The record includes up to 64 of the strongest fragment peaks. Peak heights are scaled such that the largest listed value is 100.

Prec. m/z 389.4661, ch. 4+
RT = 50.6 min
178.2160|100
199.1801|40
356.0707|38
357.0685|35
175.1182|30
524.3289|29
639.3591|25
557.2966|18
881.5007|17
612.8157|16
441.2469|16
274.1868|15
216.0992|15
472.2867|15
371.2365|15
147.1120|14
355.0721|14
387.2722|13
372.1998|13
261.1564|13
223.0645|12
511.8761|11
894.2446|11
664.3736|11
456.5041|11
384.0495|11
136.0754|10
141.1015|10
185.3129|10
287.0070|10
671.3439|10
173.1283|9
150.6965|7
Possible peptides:
1) LLSQTMK[+114.0429]DHLVR (secure)
Chemical formula: C66H115N21O20S; Calculated mass: 1553.8348 Da; Mass error: +0.3 ppm; Bonds covered: 7 of 11; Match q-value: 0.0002; Protein: Lipopolysaccharide-responsive and beige-like anchor protein (LRBA, P50851); Protein positions: 1883-1894; Neutral mass: 1553.835 Da; Residues the ladder does not order: L1-Q4, T5-M6
Peak identities:
  175.1182 y1
  199.1801 a2
  274.1868 y2
  387.2722 y3
  441.2469 y6^2
  524.3289 y4
  557.2966 y8^2
  612.8157 y9-NH3^2
  639.3591 y5
  881.5007 y6

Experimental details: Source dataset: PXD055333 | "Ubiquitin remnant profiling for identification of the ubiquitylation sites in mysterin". The sample derives from Homo sapiens. The sample: strain: HEK293T; material: cells; genotype: mysterin RZ finger mutant (H4509A) overexpression; extract: K-ε-GG ubiquitin remnant peptide enrichment. Proteins were digested with trypsin. Fragment spectra were generated by HCD and measured on Orbitrap Fusion Lumos.